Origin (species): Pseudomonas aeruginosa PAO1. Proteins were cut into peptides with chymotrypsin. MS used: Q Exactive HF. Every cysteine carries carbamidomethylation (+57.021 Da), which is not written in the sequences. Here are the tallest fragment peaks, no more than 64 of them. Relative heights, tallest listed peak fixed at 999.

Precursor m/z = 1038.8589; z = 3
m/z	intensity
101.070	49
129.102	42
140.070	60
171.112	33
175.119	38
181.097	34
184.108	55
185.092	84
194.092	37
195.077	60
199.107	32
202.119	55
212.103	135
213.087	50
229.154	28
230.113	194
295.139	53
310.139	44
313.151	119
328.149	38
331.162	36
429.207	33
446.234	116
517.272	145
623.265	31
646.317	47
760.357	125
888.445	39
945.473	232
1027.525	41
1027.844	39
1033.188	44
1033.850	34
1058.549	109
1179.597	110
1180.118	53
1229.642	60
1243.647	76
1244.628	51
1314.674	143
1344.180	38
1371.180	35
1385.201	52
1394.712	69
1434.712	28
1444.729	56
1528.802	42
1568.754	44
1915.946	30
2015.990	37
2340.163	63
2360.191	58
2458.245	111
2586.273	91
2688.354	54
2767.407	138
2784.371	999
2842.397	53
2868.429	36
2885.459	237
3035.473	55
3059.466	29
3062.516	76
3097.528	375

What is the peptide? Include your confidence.
QTTPTEVTQITRDDTIAGQLGKNEAPSSR
Estimated confidence: very strong, 99%

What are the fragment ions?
[(101.070, "a1+"), (171.112, "internal LG"), (175.119, "y1+"), (181.097, "internal TP-H2O"), (185.092, "internal PS"), (199.107, "internal TP"), (202.119, "a2+"), (212.103, "b2-H2O+"), (213.087, "b2-NH3+"), (230.113, "b2+"), (310.139, "internal PTE-H2O"), (313.151, "b3-H2O+"), (328.149, "internal PTE"), (331.162, "b3+"), (429.207, "y4-NH3+"), (446.234, "y4+"), (517.272, "y5+"), (646.317, "y6+"), (760.357, "y7+"), (888.445, "y8+"), (945.473, "y9+"), (1033.188, "parent-NH3+++"), (1058.549, "y10+"), (1179.597, "y22++"), (1243.647, "y12+"), (1314.674, "y13+"), (1344.180, "y25++"), (1434.712, "y27-NH3++"), (1528.802, "y15+"), (1568.754, "b14-H2O+"), (2015.990, "y19+"), (2340.163, "y22-H2O+"), (2586.273, "y24+"), (2767.407, "y26-NH3+"), (2784.371, "y26+"), (2868.429, "y27-NH3+"), (2885.459, "y27+")]

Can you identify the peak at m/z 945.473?
m/z 945.473 is identified as y9+, representing the last 9 residues (GKNEAPSSR), charge 1+.

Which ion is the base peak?
m/z 2784.371 = y26+; the last 26 residues (PTEVTQITRDDTIAGQLGKNEAPSSR), charge 1+.

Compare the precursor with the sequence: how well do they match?
The calculated m/z equals 1038.8602; accordingly, the error equals -1.3 ppm.

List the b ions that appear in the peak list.
b2 and b3.